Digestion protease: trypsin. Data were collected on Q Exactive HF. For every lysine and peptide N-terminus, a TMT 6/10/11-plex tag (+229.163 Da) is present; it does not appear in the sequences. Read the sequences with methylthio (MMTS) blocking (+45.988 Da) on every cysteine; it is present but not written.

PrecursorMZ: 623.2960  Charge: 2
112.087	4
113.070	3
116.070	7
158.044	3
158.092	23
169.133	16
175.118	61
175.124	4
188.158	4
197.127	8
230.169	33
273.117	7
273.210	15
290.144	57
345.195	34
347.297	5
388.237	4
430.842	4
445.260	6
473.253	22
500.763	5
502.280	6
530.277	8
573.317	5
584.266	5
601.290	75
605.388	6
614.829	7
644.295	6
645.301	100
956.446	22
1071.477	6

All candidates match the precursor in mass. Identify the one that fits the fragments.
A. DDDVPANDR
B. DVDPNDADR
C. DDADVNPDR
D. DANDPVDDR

Choice D, DANDPVDDR. Matched b and y ion counts: 5 for A, 5 for B, 5 for C and 8 for D.

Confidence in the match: firm, 99%
Identified fragments:
| m/z | ion |
|---|---|
| 112.09 | Imm-R-17 |
| 158.09 | y1-17 |
| 169.13 | PV-28 internal |
| 175.12 | y1 |
| 197.13 | PV internal |
| 230.17 | tag ion |
| 273.12 | y2-17 |
| 290.14 | y2 |
| 345.20 | b1 |
| 388.24 | a2 |
| 502.28 | a3 |
| 530.28 | b3 |
| 584.27 | y5-17 |
| 601.29 | y5 |
| 645.30 | b4 |
| 956.45 | b7 |
| 1071.48 | b8 |